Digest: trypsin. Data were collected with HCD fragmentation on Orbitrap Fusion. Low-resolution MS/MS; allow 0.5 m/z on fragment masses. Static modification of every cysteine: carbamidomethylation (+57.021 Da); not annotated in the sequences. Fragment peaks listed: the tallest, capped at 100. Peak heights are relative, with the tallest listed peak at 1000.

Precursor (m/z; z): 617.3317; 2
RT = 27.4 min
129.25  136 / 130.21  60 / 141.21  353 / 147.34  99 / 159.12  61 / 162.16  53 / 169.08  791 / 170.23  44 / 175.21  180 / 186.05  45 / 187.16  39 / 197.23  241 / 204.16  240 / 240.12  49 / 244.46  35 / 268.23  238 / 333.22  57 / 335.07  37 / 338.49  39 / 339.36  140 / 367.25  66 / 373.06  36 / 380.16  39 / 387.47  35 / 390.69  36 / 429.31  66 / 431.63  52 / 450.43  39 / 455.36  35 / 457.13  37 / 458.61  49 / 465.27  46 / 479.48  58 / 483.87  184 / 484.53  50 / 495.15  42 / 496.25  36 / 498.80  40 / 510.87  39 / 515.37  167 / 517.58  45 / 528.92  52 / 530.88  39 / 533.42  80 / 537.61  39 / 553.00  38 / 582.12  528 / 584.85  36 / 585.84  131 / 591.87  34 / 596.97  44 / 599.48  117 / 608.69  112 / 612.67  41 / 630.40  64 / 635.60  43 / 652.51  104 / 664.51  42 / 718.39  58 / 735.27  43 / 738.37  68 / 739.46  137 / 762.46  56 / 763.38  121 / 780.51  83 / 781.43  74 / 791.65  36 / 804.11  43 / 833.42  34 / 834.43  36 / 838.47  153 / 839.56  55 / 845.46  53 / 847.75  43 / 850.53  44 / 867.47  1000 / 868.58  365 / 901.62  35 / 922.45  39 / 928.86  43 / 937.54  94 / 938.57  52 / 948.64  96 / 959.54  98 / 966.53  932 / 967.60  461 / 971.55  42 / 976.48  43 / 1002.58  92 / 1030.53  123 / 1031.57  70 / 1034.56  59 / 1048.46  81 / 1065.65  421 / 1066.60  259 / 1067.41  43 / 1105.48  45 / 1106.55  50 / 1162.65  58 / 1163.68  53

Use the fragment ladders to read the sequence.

Taking the precursor at m/z 617.3317 with its charge of 2+, we get a neutral mass of 1232.649 Da.

y series, read from the C-terminus, starting from water plus a proton (19.018):
y2 204.16: +185.14 = a gap, perhaps A + N, or G + K/Q
y3 333.22: +129.06 = E
y4 496.25: +163.03 = Y
y5 652.51: +156.26 = R
y6 780.51: +128.00 = K/Q
y7 867.47: +86.96 = S
y8 966.53: +99.06 = V
y9 1065.65: +99.12 = V
y10 1162.65: +97.00 = P
Whole peptide (MH+) minus the last y ion: 71.01 = A

From the N-terminus, the b series, with one proton (1.007) as its origin:
b2 169.08: +168.07 = a gap, perhaps A + P
b3 268.23: +99.15 = V
b4 367.25: +99.02 = V
b 738.37: +371.12 = an open gap
b 901.62: +163.25 = Y
b 1030.53: +128.91 = E
The whole peptide (MH+ - H2O) lies 185.12 above the last b ion, matching a gap, perhaps A + N, or G + K/Q

Partial sequence: APVVS(K/Q)RYE{185.14}.

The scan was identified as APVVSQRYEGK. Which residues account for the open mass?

185.14 Da is GK, whose residues add up to 185.116.
Peptide mass: 1232.651 Da (calculated).

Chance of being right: 99%
Matched peaks: a2 141.21, b2 169.08, y2 204.16, a3 240.12, b3 268.23, y3 333.22, a4 339.36, b4 367.25, y8++ 483.87, y4 496.25, y9++ 533.42, y10++ 582.12, precursor-H2O++ 608.69, y5 652.51, b7 738.37, y6-H2O 762.46, y6-NH3 763.38, y6 780.51, y7-NH3 850.53, y7 867.47, y7 isotope 868.58, b8 901.62, y8 966.53, y8 isotope 967.60, a9 1002.58, b9 1030.53, b9 isotope 1031.57, y9 1065.65, y9 isotope 1066.60, y10 1162.65, y10 isotope 1163.68